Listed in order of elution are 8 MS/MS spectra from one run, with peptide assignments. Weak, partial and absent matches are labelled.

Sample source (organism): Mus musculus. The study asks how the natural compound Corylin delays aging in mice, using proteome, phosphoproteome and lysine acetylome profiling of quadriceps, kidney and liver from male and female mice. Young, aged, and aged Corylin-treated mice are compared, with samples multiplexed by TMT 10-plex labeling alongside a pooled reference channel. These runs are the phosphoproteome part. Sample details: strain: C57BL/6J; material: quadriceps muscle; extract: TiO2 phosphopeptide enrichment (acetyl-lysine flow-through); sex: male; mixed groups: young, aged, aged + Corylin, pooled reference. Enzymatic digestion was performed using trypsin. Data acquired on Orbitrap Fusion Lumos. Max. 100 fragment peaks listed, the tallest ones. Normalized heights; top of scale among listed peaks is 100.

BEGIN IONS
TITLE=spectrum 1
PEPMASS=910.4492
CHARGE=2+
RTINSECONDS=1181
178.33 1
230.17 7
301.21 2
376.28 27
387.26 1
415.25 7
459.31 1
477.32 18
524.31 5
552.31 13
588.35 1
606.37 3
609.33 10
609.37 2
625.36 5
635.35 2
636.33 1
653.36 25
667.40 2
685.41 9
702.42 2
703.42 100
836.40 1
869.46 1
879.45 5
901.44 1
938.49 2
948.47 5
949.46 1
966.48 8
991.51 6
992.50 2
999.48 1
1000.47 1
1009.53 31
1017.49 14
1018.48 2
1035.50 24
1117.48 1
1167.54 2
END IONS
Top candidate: [+229.1629]-ANHTPESC[+47.9847]PETK[+229.1629]
P(correct): 90%
Competing matches: none in contention
Molecular formula: C69[13C]8H124N18[15N]2O28S
Share of listed intensity explained: 72%
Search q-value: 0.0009
Protein match: Titin (Ttn, A2ASS6)
Ion assignments:
* 703.42 = y4
* 376.28 = y1
* 653.36 = b4
* 477.32 = y2
* 552.31 = b3
* 685.41 = y4-H2O
* 966.48 = b7
* 415.25 = b2
* 230.17 = cleaved tag
* 948.47 = b7-H2O
* 879.45 = b6
* 625.36 = a4
* 524.31 = a3
* 606.37 = y3
* 301.21 = b1
* 938.49 = a7
* 1167.54 = y8
* 635.35 = b4-H2O
* 836.40 = y5-H2O
* 1117.48 = b8
* 588.35 = y3-H2O
* 387.26 = a2
* 636.33 = b4-NH3
* 901.44 = parent-H2O++
* 459.31 = y2-H2O
* 949.46 = b7-NH3

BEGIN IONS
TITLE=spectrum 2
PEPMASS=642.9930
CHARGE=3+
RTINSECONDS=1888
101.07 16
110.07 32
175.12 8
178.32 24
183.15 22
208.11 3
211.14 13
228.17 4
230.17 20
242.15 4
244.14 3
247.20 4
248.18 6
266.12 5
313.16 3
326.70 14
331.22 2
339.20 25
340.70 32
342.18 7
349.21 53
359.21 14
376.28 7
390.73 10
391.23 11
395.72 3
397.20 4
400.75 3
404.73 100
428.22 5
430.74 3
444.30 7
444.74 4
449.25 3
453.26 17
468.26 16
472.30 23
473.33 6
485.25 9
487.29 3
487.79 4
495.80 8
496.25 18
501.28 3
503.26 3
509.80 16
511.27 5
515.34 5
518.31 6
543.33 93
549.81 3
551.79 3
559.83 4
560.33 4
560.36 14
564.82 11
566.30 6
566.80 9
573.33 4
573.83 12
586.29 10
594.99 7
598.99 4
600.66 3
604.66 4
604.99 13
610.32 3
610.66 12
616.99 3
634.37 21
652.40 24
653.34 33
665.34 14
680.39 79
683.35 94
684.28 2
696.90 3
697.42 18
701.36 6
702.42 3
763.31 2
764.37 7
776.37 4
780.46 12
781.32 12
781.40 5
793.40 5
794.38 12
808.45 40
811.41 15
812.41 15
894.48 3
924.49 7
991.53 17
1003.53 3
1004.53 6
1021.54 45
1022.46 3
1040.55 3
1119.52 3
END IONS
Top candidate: [+229.1629]-EIAHQPLQPTGPSS[+79.9663]R
P(correct): 75%
Competing matches: [+229.1629]-EIAHQPLQPTGPS[+79.9663]SR (25%)
Protein match: Histidine-rich calcium-binding protein (Hrc, Q9WVE4)
Ion assignments for the leading candidate:
* 404.73 = b5++
* 683.35 = y7-H3PO4
* 543.33 = b3
* 680.39 = b4
* 1021.54 = y10-H3PO4
* 808.45 = b5
* 110.07 = immonium H
* 340.70 = b4++
* 339.20 = internal QPL
* 652.40 = a4
* 472.30 = b2
* 183.15 = internal PL-CO
* 230.17 = cleaved tag
* 453.26 = b6++
* 101.07 = immonium Q
* 509.80 = b7++
* 812.41 = y8-H3PO4 isotope
* 811.41 = y8-H3PO4
* 359.21 = b1
* 211.14 = internal PL
* 573.83 = b8++
* 780.46 = a5
* 781.32 = y7
* 564.82 = b8-H2O++
* 586.29 = y6-H3PO4
* 485.25 = y5-H3PO4
* 175.12 = y1
* 924.49 = y9-H3PO4
* 342.18 = y7-H3PO4++
* 444.30 = a2
* 428.22 = y4-H3PO4
* 515.34 = a3
* 511.27 = y10-H3PO4++
* 266.12 = internal HQ
* 242.15 = internal LQ
* 776.37 = y14-NH3++
* 444.74 = b6-NH3++
* 501.28 = b7-NH3++
* 1119.52 = y10
* 244.14 = y2-H3PO4
* 395.72 = b5-H2O++
* 1022.46 = y9
* 331.22 = a1
* 763.31 = y7-H2O
* 684.28 = y6

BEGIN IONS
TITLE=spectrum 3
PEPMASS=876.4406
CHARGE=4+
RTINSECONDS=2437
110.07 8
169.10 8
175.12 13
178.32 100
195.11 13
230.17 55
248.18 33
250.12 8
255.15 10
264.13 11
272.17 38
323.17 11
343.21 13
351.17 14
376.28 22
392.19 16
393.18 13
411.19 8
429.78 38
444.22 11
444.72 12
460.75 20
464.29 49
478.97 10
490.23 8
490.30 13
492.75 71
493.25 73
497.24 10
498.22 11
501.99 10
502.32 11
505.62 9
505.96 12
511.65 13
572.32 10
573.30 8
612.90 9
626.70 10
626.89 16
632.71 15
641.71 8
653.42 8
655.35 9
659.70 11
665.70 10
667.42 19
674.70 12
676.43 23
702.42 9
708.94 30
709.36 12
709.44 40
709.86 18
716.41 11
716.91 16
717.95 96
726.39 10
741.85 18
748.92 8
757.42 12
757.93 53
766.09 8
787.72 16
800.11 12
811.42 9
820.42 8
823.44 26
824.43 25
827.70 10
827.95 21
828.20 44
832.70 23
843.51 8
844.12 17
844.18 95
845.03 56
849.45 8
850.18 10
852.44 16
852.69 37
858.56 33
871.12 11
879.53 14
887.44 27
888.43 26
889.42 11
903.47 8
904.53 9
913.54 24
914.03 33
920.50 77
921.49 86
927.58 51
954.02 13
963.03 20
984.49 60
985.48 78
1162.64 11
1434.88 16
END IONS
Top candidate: [+229.1629]-RK[+229.1629]DS[+79.9663]PPLVTPPQS[+79.9663]PPSSQPPAM[+15.9949]TQAPR via the M+1 peak
P(correct): 60%
Competing matches: [+229.1629]-RK[+229.1629]DS[+79.9663]PPLVTPPQSPPS[+79.9663]SQPPAM[+15.9949]TQAPR via the M+1 peak (10%); [+229.1629]-RK[+229.1629]DS[+79.9663]PPLVTPPQSPPSS[+79.9663]QPPAM[+15.9949]TQAPR via the M+1 peak (5%); [+229.1629]-RK[+229.1629]DS[+79.9663]PPLVT[+79.9663]PPQSPPSSQPPAM[+15.9949]TQAPR via the M+1 peak (5%)
Protein match: Smoothelin-like protein 2 (Smtnl2, Q8CI12)
Ion assignments for the leading candidate:
* 717.95 = b9-H3PO4++
* 920.50 = y9-CH4SO
* 492.75 = y9++
* 984.49 = y9
* 230.17 = cleaved tag
* 757.93 = b9-H2O++
* 927.58 = b4-H3PO4
* 464.29 = b4-H3PO4++
* 429.78 = b3++
* 272.17 = y2
* 858.56 = b3
* 887.44 = y8
* 823.44 = y8-CH4SO
* 460.75 = y9-CH4SO++
* 667.42 = b8-H3PO4++
* 716.91 = b8++ isotope
* 1434.88 = b9-H3PO4
* 343.21 = y3
* 175.12 = y1
* 716.41 = b8++
* 323.17 = internal PPQ
* 444.22 = y8++
* 726.39 = y7-CH4SO
* 572.32 = y5
* 255.15 = y2-NH3
* 497.24 = internal PPSSQ
* 655.35 = y6-CH4SO

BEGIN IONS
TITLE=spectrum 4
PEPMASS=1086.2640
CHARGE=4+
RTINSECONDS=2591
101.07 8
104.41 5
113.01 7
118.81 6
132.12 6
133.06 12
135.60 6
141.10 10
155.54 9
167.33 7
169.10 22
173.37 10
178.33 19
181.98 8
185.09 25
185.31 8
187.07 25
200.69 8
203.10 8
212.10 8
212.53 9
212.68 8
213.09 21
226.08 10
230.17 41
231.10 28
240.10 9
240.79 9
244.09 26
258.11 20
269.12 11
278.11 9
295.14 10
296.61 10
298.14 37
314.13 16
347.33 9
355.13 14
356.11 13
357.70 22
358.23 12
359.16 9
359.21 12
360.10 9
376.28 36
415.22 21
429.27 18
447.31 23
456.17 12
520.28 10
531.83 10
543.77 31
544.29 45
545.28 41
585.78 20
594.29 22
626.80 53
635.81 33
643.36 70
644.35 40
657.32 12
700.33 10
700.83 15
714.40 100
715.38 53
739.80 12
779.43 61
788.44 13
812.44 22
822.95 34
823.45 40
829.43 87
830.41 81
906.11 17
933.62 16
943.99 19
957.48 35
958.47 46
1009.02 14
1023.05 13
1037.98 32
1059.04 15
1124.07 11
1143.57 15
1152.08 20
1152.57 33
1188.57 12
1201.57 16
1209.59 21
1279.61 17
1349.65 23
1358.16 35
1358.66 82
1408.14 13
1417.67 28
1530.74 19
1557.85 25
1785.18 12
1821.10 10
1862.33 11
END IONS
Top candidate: [+229.1629]-QADVADQQTTELPAENGETENQSPAS[+79.9663]EEEK[+229.1629]EAK[+229.1629] via the M+1 peak
P(correct): 70%
Competing matches: [+229.1629]-QADVADQQTTELPAENGETENQS[+79.9663]PASEEEK[+229.1629]EAK[+229.1629] via the M+1 peak (25%)
Protein match: Non-histone chromosomal protein HMG-14 (Hmgn1, P18608)
Ion assignments for the leading candidate:
* 714.40 = b5
* 829.43 = b6
* 643.36 = b4
* 779.43 = y10-H3PO4++
* 544.29 = b3
* 230.17 = cleaved tag
* 823.45 = y11-H3PO4++ isotope
* 298.14 = internal PAE
* 376.28 = y1
* 957.48 = b7
* 822.95 = y11-H3PO4++
* 1152.57 = y17-H3PO4++ isotope
* 1557.85 = y10-H3PO4
* 447.31 = y2
* 1152.08 = y17-H3PO4++
* 943.99 = y13-H3PO4++
* 429.27 = b2
* 933.62 = y4
* 1059.04 = y15-H3PO4++
* 358.23 = b1
* 531.83 = y5++
* 101.07 = immonium Q

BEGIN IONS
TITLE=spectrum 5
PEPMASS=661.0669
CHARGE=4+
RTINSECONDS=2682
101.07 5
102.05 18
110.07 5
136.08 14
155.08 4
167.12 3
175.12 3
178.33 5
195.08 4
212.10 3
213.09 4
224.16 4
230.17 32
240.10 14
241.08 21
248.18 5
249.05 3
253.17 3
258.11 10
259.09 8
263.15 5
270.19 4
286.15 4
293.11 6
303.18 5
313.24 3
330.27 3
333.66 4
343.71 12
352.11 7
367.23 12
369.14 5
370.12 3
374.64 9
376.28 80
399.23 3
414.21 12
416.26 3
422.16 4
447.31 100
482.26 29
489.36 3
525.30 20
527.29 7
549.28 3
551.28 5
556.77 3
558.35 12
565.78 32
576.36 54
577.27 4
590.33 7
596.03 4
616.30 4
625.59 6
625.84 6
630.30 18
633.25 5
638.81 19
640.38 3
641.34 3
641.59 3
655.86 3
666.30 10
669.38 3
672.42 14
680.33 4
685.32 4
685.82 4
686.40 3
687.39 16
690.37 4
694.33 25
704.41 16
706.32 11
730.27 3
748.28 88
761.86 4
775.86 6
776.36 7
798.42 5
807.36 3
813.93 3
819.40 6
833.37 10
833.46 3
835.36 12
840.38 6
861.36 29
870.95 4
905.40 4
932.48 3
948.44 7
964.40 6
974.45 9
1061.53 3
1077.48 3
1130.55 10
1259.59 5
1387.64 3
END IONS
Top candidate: [+229.1629]-HDC[+47.9847]DLLREQYEEEQEAK[+229.1629]
P(correct): 90%
Competing matches: none in contention
Molecular formula: C104[13C]8H175N27[15N]2O42S
Share of listed intensity explained: 74%
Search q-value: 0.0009
Ion assignments:
* 447.31 = y2
* 748.28 = b4
* 376.28 = y1
* 576.36 = y3
* 230.17 = cleaved tag
* 565.78 = b7++
* 482.26 = b2
* 861.36 = b5
* 694.33 = b9++
* 241.08 = internal EE-H2O
* 102.05 = immonium E
* 630.30 = b8++
* 704.41 = y4
* 687.39 = y4-NH3
* 136.08 = immonium Y
* 240.10 = internal EQ-H2O
* 367.23 = b1
* 343.71 = y4-H2O++
* 558.35 = y3-H2O
* 414.21 = internal REQ
* 833.37 = a5
* 1130.55 = b7
* 258.11 = internal EQ
* 374.64 = b4++
* 974.45 = b6
* 259.09 = internal EE
* 527.29 = internal LREQ
* 776.36 = b10++ isotope
* 775.86 = b10++
* 293.11 = internal YE
* 840.38 = b11++
* 101.07 = immonium Q
* 633.25 = b3
* 1259.59 = b8
* 110.07 = immonium H
* 286.15 = internal RE
* 422.16 = internal YEE
* 224.16 = y2++
* 685.82 = b9-H2O++ isotope
* 577.27 = internal REQY
* 685.32 = b9-H2O++
* 270.19 = internal LR
* 1387.64 = b9
* 833.46 = y5
* 730.27 = b4-H2O
* 399.23 = internal LRE
* 556.77 = b7-H2O++
* 686.40 = y4-H2O

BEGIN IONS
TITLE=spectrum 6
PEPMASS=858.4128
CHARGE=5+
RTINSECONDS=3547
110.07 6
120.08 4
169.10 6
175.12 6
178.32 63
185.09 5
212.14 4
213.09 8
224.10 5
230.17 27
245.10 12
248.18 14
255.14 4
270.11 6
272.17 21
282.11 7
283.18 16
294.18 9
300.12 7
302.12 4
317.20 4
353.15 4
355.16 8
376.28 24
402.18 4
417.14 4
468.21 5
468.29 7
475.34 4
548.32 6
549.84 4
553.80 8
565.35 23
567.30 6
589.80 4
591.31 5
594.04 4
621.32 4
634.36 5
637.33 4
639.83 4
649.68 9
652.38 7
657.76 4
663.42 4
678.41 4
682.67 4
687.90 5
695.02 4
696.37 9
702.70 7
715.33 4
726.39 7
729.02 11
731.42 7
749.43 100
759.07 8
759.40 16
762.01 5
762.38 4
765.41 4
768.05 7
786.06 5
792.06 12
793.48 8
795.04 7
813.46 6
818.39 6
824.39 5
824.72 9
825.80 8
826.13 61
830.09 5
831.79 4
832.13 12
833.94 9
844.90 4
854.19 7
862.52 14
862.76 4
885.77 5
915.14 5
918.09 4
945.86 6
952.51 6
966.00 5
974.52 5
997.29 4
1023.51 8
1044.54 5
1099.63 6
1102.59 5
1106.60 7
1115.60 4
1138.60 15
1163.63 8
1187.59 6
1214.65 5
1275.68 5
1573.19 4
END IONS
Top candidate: [+229.1629]-SPLRTS[+79.9663]LSSLRSEHSNGTVAPDS[+79.9663]PAADGPM[+15.9949]LPSPPVPR via the M+2 peak
P(correct): 10%
Competing matches: [+229.1629]-SPLRT[+79.9663]SLSSLRSEHSNGTVAPDS[+79.9663]PAADGPM[+15.9949]LPSPPVPR via the M+2 peak (10%); [+229.1629]-SPLRTSLSSLRS[+79.9663]EHSNGTVAPDS[+79.9663]PAADGPM[+15.9949]LPSPPVPR via the M+2 peak (5%); [+229.1629]-SPLRTSLS[+79.9663]SLRSEHSNGTVAPDS[+79.9663]PAADGPM[+15.9949]LPSPPVPR via the M+2 peak (5%)
Ion assignments for the leading candidate:
* 749.43 = y7
* 230.17 = cleaved tag
* 565.35 = y5
* 272.17 = y2
* 283.18 = y5++
* 862.52 = y8
* 294.18 = internal PPV
* 355.16 = internal PAAD
* 1163.63 = y11
* 553.80 = y10++
* 652.38 = y6
* 468.29 = y4
* 731.42 = y7-H2O
* 1106.60 = y10
* 548.32 = y5-NH3
* 567.30 = b8-H2O++
* 270.11 = internal DGP
* 175.12 = y1
* 110.07 = immonium H
* 813.46 = b13-H3PO4++
* 1099.63 = y11-CH4SO
* 1214.65 = y12-CH4SO
* 634.36 = y6-H2O
* 317.20 = b1
* 302.12 = internal GPM[+15.9949]
* 639.83 = y12++
* 417.14 = internal DGPM[+15.9949]
* 255.14 = y2-NH3

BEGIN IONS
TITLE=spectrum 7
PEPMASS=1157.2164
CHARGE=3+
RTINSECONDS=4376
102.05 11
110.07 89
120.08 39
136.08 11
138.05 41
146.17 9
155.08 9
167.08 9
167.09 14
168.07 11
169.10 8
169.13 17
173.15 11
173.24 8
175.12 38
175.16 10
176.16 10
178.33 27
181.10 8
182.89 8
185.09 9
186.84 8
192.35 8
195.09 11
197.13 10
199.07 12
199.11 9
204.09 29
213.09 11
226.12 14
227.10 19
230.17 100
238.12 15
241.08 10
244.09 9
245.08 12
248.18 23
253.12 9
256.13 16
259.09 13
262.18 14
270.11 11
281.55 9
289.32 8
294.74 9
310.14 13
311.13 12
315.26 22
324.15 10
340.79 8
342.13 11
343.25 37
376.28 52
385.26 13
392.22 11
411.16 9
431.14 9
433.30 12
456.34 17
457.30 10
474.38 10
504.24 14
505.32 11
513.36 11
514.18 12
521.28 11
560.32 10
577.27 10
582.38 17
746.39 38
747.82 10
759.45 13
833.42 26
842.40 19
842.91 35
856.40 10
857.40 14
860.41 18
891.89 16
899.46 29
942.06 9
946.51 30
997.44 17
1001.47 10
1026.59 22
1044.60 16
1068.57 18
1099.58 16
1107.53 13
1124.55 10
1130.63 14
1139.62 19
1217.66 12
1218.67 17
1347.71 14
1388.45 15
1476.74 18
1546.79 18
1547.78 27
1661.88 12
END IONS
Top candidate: [+229.1629]-LLGS[+79.9663]SDDLSSDSEGHIAEESALLSPQQAFR via the M+1 peak
P(correct): 60%
Competing matches: [+229.1629]-LLGSS[+79.9663]DDLSSDSEGHIAEESALLSPQQAFR via the M+1 peak (35%)
Protein match: TBC1 domain family member 1 (Tbc1d1, Q60949)
Ion assignments for the leading candidate:
* 230.17 = cleaved tag
* 110.07 = immonium H
* 120.08 = immonium F
* 746.39 = y6
* 175.12 = y1
* 343.25 = b1
* 946.51 = y8
* 899.46 = b7-H3PO4
* 1547.78 = y14 isotope
* 833.42 = y7
* 315.26 = a1
* 1546.79 = y14
* 456.34 = b2
* 1218.67 = y11 isotope
* 582.38 = b4-H3PO4
* 997.44 = b7
* 1099.58 = b9-H3PO4
* 1130.63 = y10
* 1217.66 = y11
* 102.05 = immonium E
* 521.28 = y4
* 513.36 = b3
* 856.40 = b15-H3PO4++
* 411.16 = internal SEGH

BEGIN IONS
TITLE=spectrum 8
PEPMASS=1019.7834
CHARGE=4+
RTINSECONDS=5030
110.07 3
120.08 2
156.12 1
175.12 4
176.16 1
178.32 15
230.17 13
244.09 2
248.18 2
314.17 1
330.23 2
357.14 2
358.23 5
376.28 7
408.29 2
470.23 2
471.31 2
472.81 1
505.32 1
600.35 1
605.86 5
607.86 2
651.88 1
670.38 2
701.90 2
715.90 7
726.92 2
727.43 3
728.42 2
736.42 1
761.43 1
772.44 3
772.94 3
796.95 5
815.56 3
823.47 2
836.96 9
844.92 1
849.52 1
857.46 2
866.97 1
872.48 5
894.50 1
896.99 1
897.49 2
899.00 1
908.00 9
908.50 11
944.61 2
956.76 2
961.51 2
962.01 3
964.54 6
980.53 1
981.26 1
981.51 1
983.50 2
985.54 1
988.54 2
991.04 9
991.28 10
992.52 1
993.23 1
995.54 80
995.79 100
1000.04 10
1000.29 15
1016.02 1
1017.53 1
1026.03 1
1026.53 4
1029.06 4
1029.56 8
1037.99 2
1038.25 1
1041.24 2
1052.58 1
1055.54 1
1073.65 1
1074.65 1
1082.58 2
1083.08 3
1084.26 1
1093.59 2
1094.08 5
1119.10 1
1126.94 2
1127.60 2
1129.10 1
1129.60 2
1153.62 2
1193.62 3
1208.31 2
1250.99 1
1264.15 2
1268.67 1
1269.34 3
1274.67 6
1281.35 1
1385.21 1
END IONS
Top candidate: [+229.1629]-QIEQEK[+229.1629]SELQ[+0.9840]AALEEAEAS[+79.9663]LEHEEGK[+229.1629]ILR
P(correct): 90%
Competing matches: none in contention
Molecular formula: C164[13C]12H291N41[15N]3O63P
Share of listed intensity explained: 34%
Protein match: Myosin-1 (Myh1, Q5SX40)
Ion assignments:
* 230.17 = cleaved tag
* 908.50 = b12++ isotope
* 836.96 = b10++
* 908.00 = b12++
* 1029.56 = b14++ isotope
* 715.90 = b8++
* 1274.67 = y21-H3PO4++
* 964.54 = b13++
* 872.48 = b11++
* 1094.08 = b15++ isotope
* 605.86 = y8++
* 358.23 = b1
* 796.95 = y12-H3PO4++
* 175.12 = y1
* 1029.06 = b14++
* 1083.08 = y17-H3PO4++ isotope
* 815.56 = y5
* 772.94 = b9++ isotope
* 110.07 = immonium H
* 1193.62 = b17++
* 962.01 = y15-H3PO4++ isotope
* 772.44 = b9++
* 857.46 = b5
* 1093.59 = b15++
* 1129.60 = b16++ isotope
* 1153.62 = y19-H3PO4++
* 897.49 = y14-H3PO4++ isotope
* 408.29 = y5++
* 1082.58 = y17-H3PO4++
* 471.31 = b2
* 607.86 = b6++
* 961.51 = y15-H3PO4++
* 728.42 = b4
* 944.61 = y6
* 726.92 = y10++
* 330.23 = a1
* 670.38 = y9++
* 1129.10 = b16++
* 1074.65 = y7 isotope
* 472.81 = y6++
* 899.00 = b12-H2O++
* 896.99 = y14-H3PO4++
* 600.35 = b3
* 1073.65 = y7
* 761.43 = y11-H3PO4++
* 1026.03 = y16-H3PO4++
* 314.17 = internal LQ[+0.9840]A